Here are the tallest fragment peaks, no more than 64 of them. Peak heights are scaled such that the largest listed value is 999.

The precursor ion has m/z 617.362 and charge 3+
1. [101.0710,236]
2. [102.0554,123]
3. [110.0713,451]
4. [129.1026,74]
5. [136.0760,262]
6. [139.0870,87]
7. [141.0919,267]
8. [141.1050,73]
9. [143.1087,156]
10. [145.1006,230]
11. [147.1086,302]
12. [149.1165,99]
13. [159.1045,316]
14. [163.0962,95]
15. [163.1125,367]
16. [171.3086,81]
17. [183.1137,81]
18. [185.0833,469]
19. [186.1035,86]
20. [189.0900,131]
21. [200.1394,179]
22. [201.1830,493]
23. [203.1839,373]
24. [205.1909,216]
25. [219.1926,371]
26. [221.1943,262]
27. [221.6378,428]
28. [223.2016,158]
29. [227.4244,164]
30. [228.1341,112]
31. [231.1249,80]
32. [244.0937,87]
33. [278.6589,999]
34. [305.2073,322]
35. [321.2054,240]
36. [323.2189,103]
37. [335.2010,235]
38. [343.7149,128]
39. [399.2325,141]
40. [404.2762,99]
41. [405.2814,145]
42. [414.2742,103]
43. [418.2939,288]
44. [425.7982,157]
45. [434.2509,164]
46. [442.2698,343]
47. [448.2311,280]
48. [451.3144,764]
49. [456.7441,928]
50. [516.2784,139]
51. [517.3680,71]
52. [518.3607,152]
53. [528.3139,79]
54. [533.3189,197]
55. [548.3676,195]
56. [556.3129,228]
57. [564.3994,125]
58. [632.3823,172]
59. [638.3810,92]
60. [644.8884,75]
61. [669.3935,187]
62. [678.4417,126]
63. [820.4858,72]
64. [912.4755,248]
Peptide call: [+304.2054]-HNLQDFINIK[+304.2054] 0.99
Chemical formula: C70[13C]14H136N22[15N]2O22; Explained intensity: 41%; Bonds covered: 8 of 9; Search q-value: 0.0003; From protein: Microtubule associated protein 1B (MAP1B, A0A452EI94); Protein positions: 204-213; Observed mass: 1849.064 Da; Order not fixed by the main ion series: F6-I7
Fragment ions:
101.0710	imm. Q
110.0713	imm. H
221.6378	b_1++
278.6589	b_2++
335.2010	b_3++
399.2325	b_4++
414.2742	a_1
442.2698	b_1
448.2311	b_5-NH3++
451.3144	y_1
456.7441	b_5++
528.3139	a_2
556.3129	b_2
564.3994	y_2
669.3935	b_3
678.4417	y_3
912.4755	b_5

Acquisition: The biological material was derived from Capra hircus. Conditions of this sample: strain: Anhui white goat; material: ovary; itraq mix: prepubertal and pubertal ovaries. The protease used was trypsin. Mass spectrometer: Q Exactive HF.